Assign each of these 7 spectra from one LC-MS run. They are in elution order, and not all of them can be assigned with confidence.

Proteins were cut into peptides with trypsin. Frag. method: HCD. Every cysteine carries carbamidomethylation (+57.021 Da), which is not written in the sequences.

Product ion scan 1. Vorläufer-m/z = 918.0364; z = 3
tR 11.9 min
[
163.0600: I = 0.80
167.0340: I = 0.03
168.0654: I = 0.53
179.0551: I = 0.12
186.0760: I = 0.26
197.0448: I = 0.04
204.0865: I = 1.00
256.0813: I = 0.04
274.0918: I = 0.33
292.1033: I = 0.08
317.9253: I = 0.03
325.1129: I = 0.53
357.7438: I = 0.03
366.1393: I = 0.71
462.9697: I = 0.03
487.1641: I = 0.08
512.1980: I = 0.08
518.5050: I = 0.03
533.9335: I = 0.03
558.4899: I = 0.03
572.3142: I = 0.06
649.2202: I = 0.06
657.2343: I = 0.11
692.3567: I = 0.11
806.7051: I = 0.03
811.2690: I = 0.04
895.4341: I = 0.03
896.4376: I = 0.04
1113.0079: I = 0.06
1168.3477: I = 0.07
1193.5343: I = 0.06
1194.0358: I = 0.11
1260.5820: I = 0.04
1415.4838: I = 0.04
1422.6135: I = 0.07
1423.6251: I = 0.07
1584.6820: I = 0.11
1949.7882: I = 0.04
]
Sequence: CYYTDQKN[Glycan:HexNAc3Hex3Fuc1NeuAc1]K (0.90)
Modifications: an N-glycan of composition HexNAc3Hex3Fuc1NeuAc1 on N8
Formula: C111H174N18O60S
Calculated monoisotopic mass: 2751.0838 Da
Explained intensity: 57%
Marked peaks: 896.4376: y7, 487.1641: b3, 168.0654: HexNAc-2H2O oxonium, 186.0760: HexNAc-H2O oxonium, 204.0865: HexNAc oxonium, 274.0918: NeuAc-H2O oxonium, 292.1033: NeuAc oxonium, 366.1393: HexHexNAc oxonium, 512.1980: HexHexNAcFuc oxonium, 657.2343: HexHexNAcNeuAc oxonium, 1422.6135: Y1, 1949.7882: Y4, 1423.6251: Y1 isotope

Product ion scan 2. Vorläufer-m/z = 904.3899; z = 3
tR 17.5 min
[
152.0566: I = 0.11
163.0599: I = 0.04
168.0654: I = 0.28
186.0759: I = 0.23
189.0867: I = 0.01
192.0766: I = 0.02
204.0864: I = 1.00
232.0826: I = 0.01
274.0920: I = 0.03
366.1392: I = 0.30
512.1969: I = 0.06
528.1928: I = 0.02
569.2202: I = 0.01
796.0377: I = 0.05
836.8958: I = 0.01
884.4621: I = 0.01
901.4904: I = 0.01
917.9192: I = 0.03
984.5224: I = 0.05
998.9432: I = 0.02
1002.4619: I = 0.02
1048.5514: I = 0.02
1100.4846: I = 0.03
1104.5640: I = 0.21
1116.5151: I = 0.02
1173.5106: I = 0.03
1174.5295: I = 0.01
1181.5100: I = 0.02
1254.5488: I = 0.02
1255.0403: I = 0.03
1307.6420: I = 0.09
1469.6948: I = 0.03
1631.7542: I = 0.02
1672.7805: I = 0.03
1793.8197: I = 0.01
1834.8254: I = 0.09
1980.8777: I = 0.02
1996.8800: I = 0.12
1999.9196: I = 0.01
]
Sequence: unassigned

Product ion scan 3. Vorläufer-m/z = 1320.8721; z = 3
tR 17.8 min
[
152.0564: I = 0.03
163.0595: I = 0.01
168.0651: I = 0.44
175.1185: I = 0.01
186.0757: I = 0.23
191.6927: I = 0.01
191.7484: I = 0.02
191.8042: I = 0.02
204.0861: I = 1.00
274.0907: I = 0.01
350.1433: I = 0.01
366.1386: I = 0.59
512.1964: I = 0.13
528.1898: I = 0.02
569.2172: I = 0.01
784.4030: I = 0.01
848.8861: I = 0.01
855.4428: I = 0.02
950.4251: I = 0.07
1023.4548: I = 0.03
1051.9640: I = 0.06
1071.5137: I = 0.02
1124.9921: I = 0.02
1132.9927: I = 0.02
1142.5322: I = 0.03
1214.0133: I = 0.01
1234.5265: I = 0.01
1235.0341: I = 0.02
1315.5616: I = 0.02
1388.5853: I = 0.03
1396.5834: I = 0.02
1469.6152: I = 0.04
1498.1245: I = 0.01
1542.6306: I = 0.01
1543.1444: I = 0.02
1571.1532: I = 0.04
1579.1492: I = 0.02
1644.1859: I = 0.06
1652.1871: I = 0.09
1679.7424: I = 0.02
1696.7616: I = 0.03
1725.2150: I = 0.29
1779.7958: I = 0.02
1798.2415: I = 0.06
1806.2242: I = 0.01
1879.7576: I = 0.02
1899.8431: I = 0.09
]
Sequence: GYYNQSEGGSHTIQR carrying about 2264 Da of N-glycan of unsettled composition (0.90)
Marked peaks: 175.1185: y1, 855.4428: y8, 1071.5137: y10, 168.0651: HexNAc-2H2O oxonium, 186.0757: HexNAc-H2O oxonium, 204.0861: HexNAc oxonium, 366.1386: HexHexNAc oxonium, 512.1964: HexHexNAcFuc oxonium, 528.1898: Hex2HexNAc oxonium, 848.8861: Y0 2+, 950.4251: Y1 2+, 1023.4548: Y1+Fuc 2+, 1051.9640: Y2 2+, 1124.9921: Y2+Fuc 2+, 1132.9927: Y3 2+, 1214.0133: Y4 2+, 1696.7616: Y0, 1899.8431: Y1

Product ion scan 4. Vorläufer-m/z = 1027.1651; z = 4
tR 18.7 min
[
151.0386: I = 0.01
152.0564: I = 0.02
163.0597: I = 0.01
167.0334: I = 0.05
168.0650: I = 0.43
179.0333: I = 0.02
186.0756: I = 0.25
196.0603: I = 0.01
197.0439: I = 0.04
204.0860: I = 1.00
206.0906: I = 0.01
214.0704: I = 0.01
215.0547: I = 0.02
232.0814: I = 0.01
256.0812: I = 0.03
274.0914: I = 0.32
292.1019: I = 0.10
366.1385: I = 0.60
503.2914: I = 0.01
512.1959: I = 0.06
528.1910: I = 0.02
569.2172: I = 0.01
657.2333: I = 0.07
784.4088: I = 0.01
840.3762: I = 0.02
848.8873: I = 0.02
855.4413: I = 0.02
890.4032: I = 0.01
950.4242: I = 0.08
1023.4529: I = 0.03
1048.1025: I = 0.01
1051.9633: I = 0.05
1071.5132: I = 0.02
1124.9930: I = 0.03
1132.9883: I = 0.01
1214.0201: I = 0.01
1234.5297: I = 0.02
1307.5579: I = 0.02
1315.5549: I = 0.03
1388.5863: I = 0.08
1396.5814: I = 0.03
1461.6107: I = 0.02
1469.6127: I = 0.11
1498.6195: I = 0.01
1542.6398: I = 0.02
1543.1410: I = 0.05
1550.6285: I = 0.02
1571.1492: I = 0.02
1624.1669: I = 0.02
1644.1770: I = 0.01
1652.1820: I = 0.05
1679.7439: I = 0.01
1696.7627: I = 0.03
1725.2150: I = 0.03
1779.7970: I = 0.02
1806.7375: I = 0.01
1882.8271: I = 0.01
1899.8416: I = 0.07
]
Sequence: unidentified

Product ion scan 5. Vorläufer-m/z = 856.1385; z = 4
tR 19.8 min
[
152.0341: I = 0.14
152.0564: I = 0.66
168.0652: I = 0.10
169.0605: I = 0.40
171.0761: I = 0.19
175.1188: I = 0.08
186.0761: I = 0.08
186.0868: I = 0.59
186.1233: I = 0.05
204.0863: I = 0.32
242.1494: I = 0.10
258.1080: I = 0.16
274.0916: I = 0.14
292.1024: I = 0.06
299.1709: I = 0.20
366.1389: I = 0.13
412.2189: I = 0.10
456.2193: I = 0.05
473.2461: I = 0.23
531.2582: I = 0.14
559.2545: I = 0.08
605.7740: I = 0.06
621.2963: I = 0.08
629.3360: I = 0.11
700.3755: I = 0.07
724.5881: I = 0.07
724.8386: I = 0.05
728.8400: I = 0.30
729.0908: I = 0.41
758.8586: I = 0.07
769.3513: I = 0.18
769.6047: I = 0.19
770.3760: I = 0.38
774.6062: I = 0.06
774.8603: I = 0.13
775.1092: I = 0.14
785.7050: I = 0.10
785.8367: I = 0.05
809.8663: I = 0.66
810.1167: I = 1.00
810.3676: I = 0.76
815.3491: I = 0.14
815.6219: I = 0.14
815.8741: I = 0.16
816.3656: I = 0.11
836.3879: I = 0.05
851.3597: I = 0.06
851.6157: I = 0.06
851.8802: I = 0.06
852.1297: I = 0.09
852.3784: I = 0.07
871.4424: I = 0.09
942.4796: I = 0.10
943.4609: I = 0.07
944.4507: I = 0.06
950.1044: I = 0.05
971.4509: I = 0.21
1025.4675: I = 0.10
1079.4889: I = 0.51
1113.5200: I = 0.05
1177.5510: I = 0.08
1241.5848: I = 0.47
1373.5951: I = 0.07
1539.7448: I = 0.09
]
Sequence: no reliable match

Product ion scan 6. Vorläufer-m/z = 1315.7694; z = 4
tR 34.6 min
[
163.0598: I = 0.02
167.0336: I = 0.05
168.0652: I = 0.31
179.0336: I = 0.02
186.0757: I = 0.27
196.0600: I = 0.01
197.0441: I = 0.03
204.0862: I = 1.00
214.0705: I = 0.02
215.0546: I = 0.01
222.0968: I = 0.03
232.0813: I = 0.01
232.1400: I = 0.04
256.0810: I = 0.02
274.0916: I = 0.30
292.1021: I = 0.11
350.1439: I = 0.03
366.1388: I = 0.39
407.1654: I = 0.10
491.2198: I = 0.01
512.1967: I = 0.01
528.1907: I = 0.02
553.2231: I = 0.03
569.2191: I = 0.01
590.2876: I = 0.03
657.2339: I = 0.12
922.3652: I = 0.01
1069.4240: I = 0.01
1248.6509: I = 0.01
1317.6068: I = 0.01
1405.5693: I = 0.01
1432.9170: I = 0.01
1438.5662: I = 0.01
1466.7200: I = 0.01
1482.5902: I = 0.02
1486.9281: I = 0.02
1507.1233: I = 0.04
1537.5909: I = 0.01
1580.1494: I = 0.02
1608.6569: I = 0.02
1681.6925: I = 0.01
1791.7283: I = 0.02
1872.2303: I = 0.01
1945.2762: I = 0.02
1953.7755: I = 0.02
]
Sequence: no reliable match

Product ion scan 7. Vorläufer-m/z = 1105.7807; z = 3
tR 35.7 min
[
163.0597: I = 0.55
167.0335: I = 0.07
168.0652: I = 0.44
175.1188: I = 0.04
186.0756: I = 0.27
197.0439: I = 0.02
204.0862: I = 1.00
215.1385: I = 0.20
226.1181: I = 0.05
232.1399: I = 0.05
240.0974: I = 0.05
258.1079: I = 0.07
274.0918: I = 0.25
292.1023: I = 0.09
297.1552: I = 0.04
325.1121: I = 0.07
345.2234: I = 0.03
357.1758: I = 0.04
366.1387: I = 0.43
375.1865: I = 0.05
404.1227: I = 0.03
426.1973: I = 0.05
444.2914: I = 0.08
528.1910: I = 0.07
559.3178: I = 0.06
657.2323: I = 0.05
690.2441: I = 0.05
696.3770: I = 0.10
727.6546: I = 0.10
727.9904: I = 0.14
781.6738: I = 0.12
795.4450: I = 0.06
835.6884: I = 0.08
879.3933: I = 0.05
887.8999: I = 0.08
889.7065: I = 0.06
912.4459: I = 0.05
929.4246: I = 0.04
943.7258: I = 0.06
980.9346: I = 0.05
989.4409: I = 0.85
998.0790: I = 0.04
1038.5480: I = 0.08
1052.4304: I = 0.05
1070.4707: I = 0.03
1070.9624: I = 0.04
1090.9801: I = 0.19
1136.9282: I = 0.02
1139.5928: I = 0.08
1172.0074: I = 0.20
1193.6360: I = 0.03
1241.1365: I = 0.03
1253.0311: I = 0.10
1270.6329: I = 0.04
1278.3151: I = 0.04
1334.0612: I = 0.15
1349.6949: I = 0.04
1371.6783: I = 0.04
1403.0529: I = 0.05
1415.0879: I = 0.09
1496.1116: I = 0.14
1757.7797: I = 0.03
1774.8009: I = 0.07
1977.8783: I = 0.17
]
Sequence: no peptide assigned